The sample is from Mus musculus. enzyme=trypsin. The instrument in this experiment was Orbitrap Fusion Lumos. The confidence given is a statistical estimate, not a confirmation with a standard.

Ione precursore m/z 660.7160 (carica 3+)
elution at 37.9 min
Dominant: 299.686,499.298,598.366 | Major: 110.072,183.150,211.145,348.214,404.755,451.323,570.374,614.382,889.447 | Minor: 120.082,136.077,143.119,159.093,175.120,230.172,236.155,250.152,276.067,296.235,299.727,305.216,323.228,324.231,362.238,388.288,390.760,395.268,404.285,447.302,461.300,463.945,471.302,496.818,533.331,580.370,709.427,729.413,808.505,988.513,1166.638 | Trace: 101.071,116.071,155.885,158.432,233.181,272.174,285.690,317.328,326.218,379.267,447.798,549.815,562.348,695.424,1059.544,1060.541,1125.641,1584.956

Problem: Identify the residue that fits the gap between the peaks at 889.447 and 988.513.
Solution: Spacing 99.066 -> valine (V), residue mass 99.068.

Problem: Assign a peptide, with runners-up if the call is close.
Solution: [TMTpro]-GHVPLIAVC[Carbamidomethyl]DYK[TMTpro] (99%)

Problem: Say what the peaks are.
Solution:
m/z 451.323: y(1)
m/z 614.382: y(2)
m/z 729.413: y(3)
m/z 889.447: y(4)
m/z 988.513: y(5)
m/z 1059.544: y(6)
m/z 362.238: b(1)
m/z 499.298: b(2)
m/z 250.152: b(2) 2+
m/z 598.366: b(3)
m/z 299.686: b(3) 2+
m/z 695.424: b(4)
m/z 348.214: b(4) 2+
m/z 808.505: b(5)
m/z 404.755: b(5) 2+
m/z 461.300: b(6) 2+
m/z 496.818: b(7) 2+
m/z 471.302: a(2)
m/z 570.374: a(3)
m/z 183.150: int. PL-CO
m/z 211.145: int. PL
m/z 276.067: int. C[Carbamidomethyl]D
m/z 324.231: int. PLI
m/z 395.268: int. PLIA
m/z 110.072: immonium H
m/z 136.077: immonium Y
m/z 305.216: intact tag
m/z 1060.541: y(6) 13C